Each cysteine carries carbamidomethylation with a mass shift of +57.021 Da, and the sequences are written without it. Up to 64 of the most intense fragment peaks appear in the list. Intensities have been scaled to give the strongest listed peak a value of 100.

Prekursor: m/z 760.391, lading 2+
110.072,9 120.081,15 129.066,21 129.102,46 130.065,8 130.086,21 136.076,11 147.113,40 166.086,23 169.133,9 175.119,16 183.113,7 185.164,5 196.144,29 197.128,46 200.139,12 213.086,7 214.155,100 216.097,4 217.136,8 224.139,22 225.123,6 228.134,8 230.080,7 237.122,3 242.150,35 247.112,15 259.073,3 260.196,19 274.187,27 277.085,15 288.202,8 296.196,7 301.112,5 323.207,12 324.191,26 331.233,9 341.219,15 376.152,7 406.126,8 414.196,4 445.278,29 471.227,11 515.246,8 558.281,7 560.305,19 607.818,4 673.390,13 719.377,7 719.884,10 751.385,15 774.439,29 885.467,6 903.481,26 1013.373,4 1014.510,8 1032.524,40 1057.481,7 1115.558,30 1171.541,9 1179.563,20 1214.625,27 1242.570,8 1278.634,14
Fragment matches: 129.102: y1-18; 130.086: y1-17; 147.113: y1; 214.155: a2; 224.139: b2-18; 225.123: b2-17; 230.080: internal DN; 242.150: b2; 247.112: internal VM(ox); 259.073: internal M(ox)E-18; 260.196: y2; 277.085: internal M(ox)E; 323.207: b3-18; 324.191: b3-17; 331.233: y3; 341.219: b3; 376.152: internal VM(ox)E; 406.126: internal M(ox)EE; 414.196: internal LDNA; 445.278: y4; 471.227: b4-17; 560.305: y5; 673.390: y6; 751.385: parent-18^2; 774.439: y7; 885.467: y8-18; 903.481: y8; 1014.510: y9-18; 1032.524: y9; 1057.481: b9-18; 1115.558: y10-64; 1171.541: b10-18; 1179.563: y10; 1214.625: y11-64; 1242.570: b11-18; 1278.634: y11
Rank 1: QIVM(ox)EETLDNAIK
How sure: secure, 99%
Competing matches: none
Chemical formula: C64H110N16O24S
Cleavages seen: 11 of 12
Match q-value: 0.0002
Protein match: C1q domain-containing protein (DPMN_135949, A0A9D4JG89)
Protein positions: 87-99
Order taken from the database: Q1-I2

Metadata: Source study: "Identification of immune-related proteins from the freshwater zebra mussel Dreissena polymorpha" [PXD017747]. The sample material stems from Dreissena polymorpha. The digest was prepared with trypsin. Data were collected on Q Exactive HF.